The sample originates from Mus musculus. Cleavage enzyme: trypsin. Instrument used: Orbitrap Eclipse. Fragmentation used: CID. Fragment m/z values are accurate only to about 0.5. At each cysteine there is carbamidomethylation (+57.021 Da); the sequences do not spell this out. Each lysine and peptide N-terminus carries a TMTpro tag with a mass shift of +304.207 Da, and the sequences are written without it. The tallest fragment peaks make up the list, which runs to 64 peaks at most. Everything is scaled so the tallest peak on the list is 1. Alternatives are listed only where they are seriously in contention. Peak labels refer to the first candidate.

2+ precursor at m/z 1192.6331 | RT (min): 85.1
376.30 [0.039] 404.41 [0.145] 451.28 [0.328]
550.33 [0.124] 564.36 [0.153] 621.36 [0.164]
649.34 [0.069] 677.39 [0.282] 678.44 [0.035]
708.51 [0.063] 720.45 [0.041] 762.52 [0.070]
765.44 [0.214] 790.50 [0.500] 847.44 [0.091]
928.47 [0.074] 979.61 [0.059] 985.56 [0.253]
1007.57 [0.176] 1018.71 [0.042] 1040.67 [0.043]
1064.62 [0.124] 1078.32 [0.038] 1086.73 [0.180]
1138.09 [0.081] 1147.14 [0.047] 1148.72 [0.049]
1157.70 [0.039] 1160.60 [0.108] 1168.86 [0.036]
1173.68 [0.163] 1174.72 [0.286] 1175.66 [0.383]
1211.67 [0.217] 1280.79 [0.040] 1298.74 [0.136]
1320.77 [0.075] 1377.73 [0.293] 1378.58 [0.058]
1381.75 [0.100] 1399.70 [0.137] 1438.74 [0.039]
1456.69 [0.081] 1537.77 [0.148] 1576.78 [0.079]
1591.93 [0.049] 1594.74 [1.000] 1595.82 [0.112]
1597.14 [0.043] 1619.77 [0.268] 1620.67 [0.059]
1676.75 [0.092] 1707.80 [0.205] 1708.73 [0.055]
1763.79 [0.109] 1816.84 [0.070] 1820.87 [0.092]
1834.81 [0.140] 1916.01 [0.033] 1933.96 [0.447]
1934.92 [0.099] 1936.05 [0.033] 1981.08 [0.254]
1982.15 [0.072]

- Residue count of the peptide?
  A total of 17 residues.

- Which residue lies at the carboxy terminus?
  K = lysine.

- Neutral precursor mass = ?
  First m/z − 1.00728, then × 2: 2383.252 Da.

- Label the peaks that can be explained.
  451.28 → y1
550.33 → y2
621.36 → y3
708.51 → y4
765.44 → y5
928.47 → y6
985.56 → y7
1086.73 → y8
1173.68 → y9
1320.77 → y10
1377.73 → y11
1537.77 → y12
1594.74 → y13
1707.80 → y14
1820.87 → y15
1981.08 → y16
404.41 → b1
564.36 → b2
677.39 → b3
790.50 → b4
847.44 → b5
1007.57 → b6
1064.62 → b7
1211.67 → b8
1298.74 → b9
1399.70 → b10
1456.69 → b11
1619.77 → b12
1676.75 → b13
1763.79 → b14
1834.81 → b15
1933.96 → b16
1576.78 → y13-H2O
1280.79 → b9-H2O
1381.75 → b10-H2O
1438.74 → b11-H2O
1816.84 → b15-H2O
1916.01 → b16-H2O
376.30 → a1
649.34 → a3
762.52 → a4
979.61 → a6
678.44 → b3+i
1378.58 → y11+i
1595.82 → y13+i
1620.67 → b12+i
1708.73 → y14+i
1934.92 → b16+i
1982.15 → y16+i

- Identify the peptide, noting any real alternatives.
  1) VCLIGCGFSTGYGSAVK	0.99

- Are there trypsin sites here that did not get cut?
  Count: 0.